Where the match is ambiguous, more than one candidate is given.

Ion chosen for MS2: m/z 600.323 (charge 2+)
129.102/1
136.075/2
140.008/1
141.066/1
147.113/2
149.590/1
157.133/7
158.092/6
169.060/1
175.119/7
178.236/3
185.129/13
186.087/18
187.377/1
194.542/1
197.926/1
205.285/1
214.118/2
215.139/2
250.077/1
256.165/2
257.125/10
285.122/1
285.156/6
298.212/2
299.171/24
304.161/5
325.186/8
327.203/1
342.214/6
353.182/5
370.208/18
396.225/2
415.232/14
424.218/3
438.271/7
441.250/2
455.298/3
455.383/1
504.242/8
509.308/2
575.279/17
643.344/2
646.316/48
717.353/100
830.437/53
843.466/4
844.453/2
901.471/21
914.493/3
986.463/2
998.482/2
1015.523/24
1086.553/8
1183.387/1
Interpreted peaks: y(1) 175.119, y(2) 304.161, y(4) 504.242, y(5) 575.279, y(6) 646.316, y(7) 717.353, y(8) 830.437, y(9) 901.471, y(10) 1015.523, y(11) 1086.553, b(2) 185.129, b(3) 299.171, b(4) 370.208, y(1)-NH3 158.092, y(10)-NH3 998.482, b(4)-NH3 353.182, a(2) 157.133, a(4) 342.214, int(AN) 186.087, int(AAA) 214.118, int(ALA) 256.165, int(ANA) 257.125, int(AAAA) 285.156, int(ALAA) 327.203
Candidates, best first:
1) LANALAAAAEER: very strong, 99%
Explained intensity: 84%
Backbone bonds with an ion: 10 of 11
Observed mass: 1198.631 Da

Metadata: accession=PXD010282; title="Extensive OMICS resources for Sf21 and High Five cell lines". The study's record names Spodoptera frugiperda and Trichoplusia ni. Recorded for this sample: strain: High Five; material: cells; extract: tryptic peptides, high pH reversed-phase prefractionated; method: MaxQuant Andromeda peak list, HCD FTMS. The protein sample was treated with trypsin for digestion. These are deconvoluted peaks, so an ion of higher charge, the precursor included, can appear at its 1+ m/z.